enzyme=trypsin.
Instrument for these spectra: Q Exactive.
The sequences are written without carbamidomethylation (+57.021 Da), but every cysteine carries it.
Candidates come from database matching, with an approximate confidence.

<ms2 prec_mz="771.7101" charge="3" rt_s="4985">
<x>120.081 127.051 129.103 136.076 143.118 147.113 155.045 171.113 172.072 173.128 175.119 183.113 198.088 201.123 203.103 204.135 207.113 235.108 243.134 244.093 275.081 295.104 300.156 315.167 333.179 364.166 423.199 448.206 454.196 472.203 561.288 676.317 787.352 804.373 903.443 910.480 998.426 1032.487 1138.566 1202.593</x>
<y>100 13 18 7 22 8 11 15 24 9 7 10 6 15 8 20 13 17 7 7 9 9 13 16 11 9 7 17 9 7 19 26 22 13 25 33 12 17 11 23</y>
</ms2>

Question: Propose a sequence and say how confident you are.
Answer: FSFASACNLLGLEVQDLDEGK (prob. 0.99)

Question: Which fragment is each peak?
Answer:
120.081  imm(F)
129.103  y1-H2O
143.118  int. LG-CO
147.113  y1
171.113  int. LG
204.135  y2
207.113  a2
235.108  b2
243.134  int. LE
244.093  int. QD
275.081  int. CN
300.156  int. GLE
315.167  y3-H2O
333.179  y3
364.166  b3-H2O
448.206  y4
472.203  int. EVQD
561.288  y5
676.317  y6
787.352  y7-NH3
804.373  y7
903.443  y8
1032.487  y9
1202.593  y11

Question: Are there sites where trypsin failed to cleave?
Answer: Missed cleavages: none.

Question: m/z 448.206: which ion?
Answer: m/z 448.206 corresponds to y4, i.e. the last 4 residues (DEGK), charge 1+.

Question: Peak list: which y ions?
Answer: y1, y2, y3, y4, y5, y6, y7, y8, y9 and y11.

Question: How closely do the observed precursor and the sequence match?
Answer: Theoretical m/z = 771.7071, thus error = +3.9 ppm.